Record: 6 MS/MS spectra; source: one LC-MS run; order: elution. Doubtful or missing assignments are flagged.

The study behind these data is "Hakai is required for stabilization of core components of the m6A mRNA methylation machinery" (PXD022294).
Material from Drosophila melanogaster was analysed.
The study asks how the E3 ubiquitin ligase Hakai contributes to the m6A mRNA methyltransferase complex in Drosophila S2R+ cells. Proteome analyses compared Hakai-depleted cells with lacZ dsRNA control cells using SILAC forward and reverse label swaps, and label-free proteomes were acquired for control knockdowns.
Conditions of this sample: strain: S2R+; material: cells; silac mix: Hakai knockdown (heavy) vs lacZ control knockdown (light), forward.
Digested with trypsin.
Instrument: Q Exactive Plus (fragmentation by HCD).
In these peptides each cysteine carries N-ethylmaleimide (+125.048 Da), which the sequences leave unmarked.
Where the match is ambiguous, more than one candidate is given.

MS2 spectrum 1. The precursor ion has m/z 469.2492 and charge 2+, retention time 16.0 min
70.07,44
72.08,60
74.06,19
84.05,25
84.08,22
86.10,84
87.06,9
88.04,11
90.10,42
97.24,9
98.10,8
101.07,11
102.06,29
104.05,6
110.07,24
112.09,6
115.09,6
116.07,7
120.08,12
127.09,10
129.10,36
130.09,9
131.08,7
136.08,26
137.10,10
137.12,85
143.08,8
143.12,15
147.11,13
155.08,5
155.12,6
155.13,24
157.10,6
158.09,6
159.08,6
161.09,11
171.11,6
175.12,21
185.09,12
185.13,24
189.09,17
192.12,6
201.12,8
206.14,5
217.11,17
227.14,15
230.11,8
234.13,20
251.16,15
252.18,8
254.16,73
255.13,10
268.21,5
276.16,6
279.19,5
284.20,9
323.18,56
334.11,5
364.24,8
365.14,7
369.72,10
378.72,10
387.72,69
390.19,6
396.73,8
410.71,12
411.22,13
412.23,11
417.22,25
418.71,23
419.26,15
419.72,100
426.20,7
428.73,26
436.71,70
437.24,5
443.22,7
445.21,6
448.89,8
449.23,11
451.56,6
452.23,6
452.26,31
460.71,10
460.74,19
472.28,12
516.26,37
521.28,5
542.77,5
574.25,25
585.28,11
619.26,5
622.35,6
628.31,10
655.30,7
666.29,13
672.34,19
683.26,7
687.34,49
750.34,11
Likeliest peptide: NK(+8)IEMER(+10) (moderate)
Peaks accounted for:
imm. E-18 84.05
imm. L/I 86.10
a(1) 87.06
imm. E 102.06
imm. M 104.05
y(1) 185.13
b(2)-17 234.13
b(2) 251.16
b(3) 364.24
y(6)^2+ 412.23
y(3) 445.21
precursor-17^2+ 460.74
y(4) 574.25
y(5) 687.34

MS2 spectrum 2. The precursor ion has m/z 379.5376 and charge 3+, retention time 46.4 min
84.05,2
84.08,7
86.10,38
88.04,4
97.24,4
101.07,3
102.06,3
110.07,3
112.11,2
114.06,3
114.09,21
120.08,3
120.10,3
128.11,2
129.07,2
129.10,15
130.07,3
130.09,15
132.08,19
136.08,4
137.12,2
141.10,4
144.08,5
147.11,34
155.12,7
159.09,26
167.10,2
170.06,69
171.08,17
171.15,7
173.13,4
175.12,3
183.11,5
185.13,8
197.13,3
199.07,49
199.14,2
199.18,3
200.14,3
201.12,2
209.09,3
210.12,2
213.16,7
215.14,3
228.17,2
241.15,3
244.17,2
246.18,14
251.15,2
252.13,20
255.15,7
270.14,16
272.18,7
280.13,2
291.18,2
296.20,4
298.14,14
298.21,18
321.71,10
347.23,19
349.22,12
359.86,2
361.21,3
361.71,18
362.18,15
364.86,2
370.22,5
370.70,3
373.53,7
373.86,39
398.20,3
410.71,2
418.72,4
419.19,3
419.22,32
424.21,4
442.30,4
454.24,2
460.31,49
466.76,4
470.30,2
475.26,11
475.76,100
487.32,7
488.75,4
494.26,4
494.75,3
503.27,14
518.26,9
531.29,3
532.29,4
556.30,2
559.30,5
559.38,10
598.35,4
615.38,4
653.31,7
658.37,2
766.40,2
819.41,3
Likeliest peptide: WIDR(+10)EELR(+10) (very high)
PTMs: a heavy SILAC label on R4 and a heavy SILAC label on R8
Molecular formula: C37[13C]12H77N7[15N]8O15
Monoisotopic mass: 1135.5889 Da
Peaks accounted for:
imm. E-18 84.05
imm. L/I 86.10
imm. D 88.04
imm. E 102.06
imm. W 159.09
y(1) 185.13
a(2) 272.18
y(2) 298.21
y(5)^2+ 361.71
precursor-17^3+ 373.86
y(6)-17^2+ 410.71
y(6)^2+ 419.22
y(7)-18^2+ 466.76
y(7)^2+ 475.76
y(4) 556.30

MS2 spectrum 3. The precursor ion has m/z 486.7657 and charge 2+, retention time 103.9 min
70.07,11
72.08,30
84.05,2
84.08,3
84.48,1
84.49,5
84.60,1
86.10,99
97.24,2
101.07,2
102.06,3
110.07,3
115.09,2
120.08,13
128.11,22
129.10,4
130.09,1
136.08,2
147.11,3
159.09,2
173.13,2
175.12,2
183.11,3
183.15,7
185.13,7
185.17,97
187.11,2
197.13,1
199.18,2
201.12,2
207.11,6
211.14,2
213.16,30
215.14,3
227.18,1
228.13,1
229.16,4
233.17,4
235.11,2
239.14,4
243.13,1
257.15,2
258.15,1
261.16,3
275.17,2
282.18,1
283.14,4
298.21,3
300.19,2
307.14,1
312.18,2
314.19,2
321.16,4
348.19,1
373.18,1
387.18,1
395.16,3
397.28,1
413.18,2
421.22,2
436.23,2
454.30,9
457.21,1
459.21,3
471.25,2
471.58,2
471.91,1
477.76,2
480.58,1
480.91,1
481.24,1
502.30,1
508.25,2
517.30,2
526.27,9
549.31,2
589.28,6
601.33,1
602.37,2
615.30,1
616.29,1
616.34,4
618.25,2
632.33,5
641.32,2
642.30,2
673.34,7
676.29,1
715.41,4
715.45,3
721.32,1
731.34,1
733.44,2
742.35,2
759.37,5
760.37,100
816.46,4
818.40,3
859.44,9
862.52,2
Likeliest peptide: LVSFLCR(+10) (very high)
PTMs: a heavy SILAC label on R7
Molecular formula: C38[13C]6H71N7[15N]4O11S
Monoisotopic mass: 971.5138 Da
Peaks accounted for:
imm. V 72.08
imm. L/I 86.10
imm. F 120.08
y(1) 185.13
a(2) 185.17
internal-VS 187.11
internal-SF-28 207.11
b(2) 213.16
internal-FL-28 233.17
internal-SF 235.11
internal-FL 261.16
b(3)-18 282.18
b(3) 300.19
internal-SFL 348.19
y(2) 413.18
y(6)-18^2+ 421.22
precursor-18^2+ 477.76
y(3) 526.27
y(4) 673.34
y(5)-18 742.35
y(5) 760.37
y(6) 859.44

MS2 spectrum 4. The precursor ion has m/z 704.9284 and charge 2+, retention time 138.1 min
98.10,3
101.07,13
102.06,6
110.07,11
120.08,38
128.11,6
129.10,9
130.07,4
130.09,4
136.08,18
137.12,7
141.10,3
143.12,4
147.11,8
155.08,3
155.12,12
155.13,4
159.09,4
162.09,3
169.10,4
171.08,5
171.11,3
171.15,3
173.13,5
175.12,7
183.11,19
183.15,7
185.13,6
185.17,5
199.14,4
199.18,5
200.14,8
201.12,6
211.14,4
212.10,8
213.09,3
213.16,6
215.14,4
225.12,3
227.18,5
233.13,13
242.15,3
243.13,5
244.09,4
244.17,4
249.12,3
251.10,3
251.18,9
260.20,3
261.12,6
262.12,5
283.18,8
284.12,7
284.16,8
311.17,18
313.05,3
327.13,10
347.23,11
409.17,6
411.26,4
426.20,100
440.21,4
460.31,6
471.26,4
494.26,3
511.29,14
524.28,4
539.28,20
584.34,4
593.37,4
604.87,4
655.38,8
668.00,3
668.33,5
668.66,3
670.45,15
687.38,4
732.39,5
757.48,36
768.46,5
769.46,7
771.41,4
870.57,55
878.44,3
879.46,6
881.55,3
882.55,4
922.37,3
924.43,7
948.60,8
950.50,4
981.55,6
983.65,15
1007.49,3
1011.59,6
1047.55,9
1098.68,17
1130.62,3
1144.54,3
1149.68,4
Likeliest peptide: (+26)-VGQDIISPIISIK (high)
PTMs: an acetaldehyde adduct on the N-terminus
Monoisotopic mass: 1407.8337 Da
Peaks accounted for:
a(1) 98.10
imm. Q 101.07
y(1)-18 129.10
y(1)-17 130.09
y(1) 147.11
a(2) 155.12
internal-IS-28 173.13
b(2) 183.11
internal-PI-28 183.15
internal-II-28 199.18
internal-IS 201.12
internal-PI 211.14
internal-II 227.18
internal-QD 244.09
y(2) 260.20
a(3) 283.18
b(3) 311.17
y(3) 347.23
b(4)-17 409.17
internal-IISP 411.26
b(4) 426.20
y(4) 460.31
a(5) 511.29
b(5) 539.28
y(11)-18^2+ 604.87
y(6) 670.45
y(7) 757.48
y(8) 870.57
y(9) 983.65
y(10) 1098.68

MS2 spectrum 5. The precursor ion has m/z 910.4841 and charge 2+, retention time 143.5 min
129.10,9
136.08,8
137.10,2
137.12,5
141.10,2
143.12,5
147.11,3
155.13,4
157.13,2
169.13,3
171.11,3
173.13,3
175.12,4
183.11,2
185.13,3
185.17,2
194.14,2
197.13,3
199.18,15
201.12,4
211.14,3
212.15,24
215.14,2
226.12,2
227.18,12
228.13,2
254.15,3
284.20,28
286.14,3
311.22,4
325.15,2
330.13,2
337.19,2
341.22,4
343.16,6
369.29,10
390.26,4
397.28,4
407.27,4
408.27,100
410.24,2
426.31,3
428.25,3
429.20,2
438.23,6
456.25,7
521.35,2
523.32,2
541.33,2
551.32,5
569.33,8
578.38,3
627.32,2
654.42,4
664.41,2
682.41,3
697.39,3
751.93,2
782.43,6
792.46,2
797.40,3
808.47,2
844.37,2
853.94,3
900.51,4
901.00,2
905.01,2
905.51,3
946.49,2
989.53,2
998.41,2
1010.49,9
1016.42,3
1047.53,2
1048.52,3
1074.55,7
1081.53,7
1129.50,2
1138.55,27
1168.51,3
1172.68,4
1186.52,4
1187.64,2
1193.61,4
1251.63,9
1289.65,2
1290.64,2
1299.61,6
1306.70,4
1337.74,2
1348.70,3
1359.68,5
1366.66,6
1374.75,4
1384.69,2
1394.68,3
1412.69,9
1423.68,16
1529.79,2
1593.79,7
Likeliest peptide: ILGLGDLGACGM(ox)GIPVGK(+8) (very high)
PTMs: oxidation on M12 and a heavy SILAC label on K18
Molecular formula: C73[13C]6H134N18[15N]2O24S2
Monoisotopic mass: 1818.9463 Da
Peaks accounted for:
y(1)-18 137.12
internal-LG-28 143.12
y(1) 155.13
internal-PV-28 169.13
internal-LG 171.11
y(2)-18 194.14
internal-PV 197.13
a(2) 199.18
internal-IP 211.14
y(2) 212.15
b(2) 227.18
internal-GLG 228.13
internal-PVG 254.15
b(3) 284.20
internal-LGD 286.14
y(3) 311.22
internal-LGLG 341.22
internal-GLGD 343.16
a(4) 369.29
y(4)-18 390.26
b(4) 397.28
y(4) 408.27
y(5) 521.35
a(6) 541.33
b(6)-18 551.32
b(6) 569.33
y(6) 578.38
a(7) 654.42
b(7)-18 664.41
b(7) 682.41
y(8) 782.43
b(9)-18 792.46
y(16)^2+ 797.40
y(17)^2+ 853.94
y(9)-64 946.49
y(9) 1010.49
y(11)-64 1074.55
y(10) 1081.53
y(11) 1138.55
y(12)-64 1187.64
y(12) 1251.63
b(13) 1299.61
b(14)-64 1348.70
y(14)-64 1359.68
y(13) 1366.66
b(14)-18 1394.68
b(14) 1412.69
y(14) 1423.68
y(16)-64 1529.79
y(16) 1593.79

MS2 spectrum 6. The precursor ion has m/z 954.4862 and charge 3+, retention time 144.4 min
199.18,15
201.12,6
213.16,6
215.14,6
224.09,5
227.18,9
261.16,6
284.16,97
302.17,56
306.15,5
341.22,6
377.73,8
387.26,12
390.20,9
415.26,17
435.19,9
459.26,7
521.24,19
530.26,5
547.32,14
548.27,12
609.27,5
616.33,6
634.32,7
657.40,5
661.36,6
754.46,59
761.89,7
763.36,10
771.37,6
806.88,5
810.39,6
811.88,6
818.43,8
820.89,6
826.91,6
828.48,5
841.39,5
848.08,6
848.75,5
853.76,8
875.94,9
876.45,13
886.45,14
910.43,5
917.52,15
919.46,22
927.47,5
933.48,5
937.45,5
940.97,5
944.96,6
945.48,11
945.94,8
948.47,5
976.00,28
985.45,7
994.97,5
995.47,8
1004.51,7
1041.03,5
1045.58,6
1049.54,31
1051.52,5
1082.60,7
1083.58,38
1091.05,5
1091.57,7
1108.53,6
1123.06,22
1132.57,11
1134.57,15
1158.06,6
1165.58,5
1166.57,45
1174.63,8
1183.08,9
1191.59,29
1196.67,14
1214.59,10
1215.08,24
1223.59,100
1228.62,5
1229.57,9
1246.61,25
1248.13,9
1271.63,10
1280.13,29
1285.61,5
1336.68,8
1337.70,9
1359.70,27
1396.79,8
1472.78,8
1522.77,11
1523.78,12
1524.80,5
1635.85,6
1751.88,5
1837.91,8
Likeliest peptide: STLINSM(ox)FLSDIYNAEQYPGPSLRK via the M+1 peak (very high)
PTMs: oxidation on M7
Molecular formula: C127H198N32O41S
Monoisotopic mass: 2859.4113 Da
Peaks accounted for:
internal-LI-28 199.18
internal-LS 201.12
internal-TL 215.14
internal-LI 227.18
b(3)-18 284.16
b(3) 302.17
internal-LIN 341.22
y(7)^2+ 377.73
a(4) 387.26
b(4) 415.26
y(8)^2+ 459.26
b(6) 616.33
y(6) 657.40
y(7) 754.46
y(13)^2+ 761.89
b(7) 763.36
y(14)^2+ 818.43
y(22)^3+ 853.76
y(15)^2+ 875.94
b(8) 910.43
y(8) 917.52
y(16)^2+ 919.46
precursor-17^3+ 948.47
y(17)^2+ 976.00
y(18)-17^2+ 1041.03
y(9) 1045.58
y(18)^2+ 1049.54
y(19)-64^2+ 1091.05
y(19)^2+ 1123.06
y(20)-64^2+ 1134.57
y(20)-17^2+ 1158.06
y(20)^2+ 1166.57
y(10) 1174.63
y(21)-64^2+ 1191.59
y(21)-18^2+ 1214.59
y(21)-17^2+ 1215.08
y(21)^2+ 1223.59
y(22)-64^2+ 1248.13
y(22)-17^2+ 1271.63
y(22)^2+ 1280.13
y(23)^2+ 1336.68
y(12) 1359.70
y(13) 1522.77
y(13) 13C 1523.78
y(14) 1635.85
y(16) 1837.91